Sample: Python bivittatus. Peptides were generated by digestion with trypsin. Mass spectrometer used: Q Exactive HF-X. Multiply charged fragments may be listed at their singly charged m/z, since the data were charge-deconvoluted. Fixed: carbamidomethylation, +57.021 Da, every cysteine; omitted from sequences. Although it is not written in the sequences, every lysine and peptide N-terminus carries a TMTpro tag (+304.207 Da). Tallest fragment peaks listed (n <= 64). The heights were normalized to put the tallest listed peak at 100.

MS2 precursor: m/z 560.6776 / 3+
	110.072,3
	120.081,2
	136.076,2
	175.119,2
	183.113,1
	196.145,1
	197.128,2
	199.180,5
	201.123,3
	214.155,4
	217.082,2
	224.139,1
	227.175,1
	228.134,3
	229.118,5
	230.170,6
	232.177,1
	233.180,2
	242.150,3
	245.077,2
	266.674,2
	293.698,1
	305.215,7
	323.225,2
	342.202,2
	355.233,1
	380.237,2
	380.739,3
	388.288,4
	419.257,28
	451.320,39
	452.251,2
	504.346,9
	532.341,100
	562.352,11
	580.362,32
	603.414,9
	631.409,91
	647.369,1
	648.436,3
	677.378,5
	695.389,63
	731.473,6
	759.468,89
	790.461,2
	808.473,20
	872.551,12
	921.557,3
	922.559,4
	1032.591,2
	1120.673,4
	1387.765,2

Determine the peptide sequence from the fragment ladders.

For precursor m/z 560.6776 and charge 3+: neutral mass 1679.011 Da.

y series read C-terminus first; origin at water plus a proton (19.018):
y1 451.320: +432.302 = K(+304.21)
y2 580.362: +129.042 = E
y3 695.389: +115.027 = D
y4 808.473: +113.084 = L/I
y5 921.557: +113.084 = L/I
Last y -> MH+ (whole peptide): 758.46 = a gap that this step does not resolve

b-ion ladder, read starting at the N-terminus, from a single proton (1.007):
b1 419.257: +418.250 = N with the terminal +304.21
b2 532.341: +113.084 = L/I
b3 631.409: +99.068 = V
b4 759.468: +128.059 = Q
b5 872.551: +113.083 = L/I

The matched peptide reads NLVQLLDEK and has a calculated mass of 1679.011 Da. These steps cannot tell L from I.

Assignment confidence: 99%
Annotation: {"internal LL-CO": 199.180, "internal LD-CO": 201.123, "internal QL-CO": 214.155, "internal DE-CO": 217.082, "internal LL": 227.175, "internal VQ": 228.134, "internal LD": 229.118, "internal QL": 242.150, "internal DE": 245.077, "cleaved tag": 305.215, "internal LLD": 342.202, "internal QLL": 355.233, "b1": 419.257, "y1": 451.320, "a2": 504.346, "b2": 532.341, "y2-H2O": 562.352, "y2": 580.362, "a3": 603.414, "b3": 631.409, "y3-H2O": 677.378, "y3": 695.389, "a4": 731.473, "b4": 759.468, "y4-H2O": 790.461, "y4": 808.473, "b5": 872.551, "y5": 921.557, "y6-NH3": 1032.591}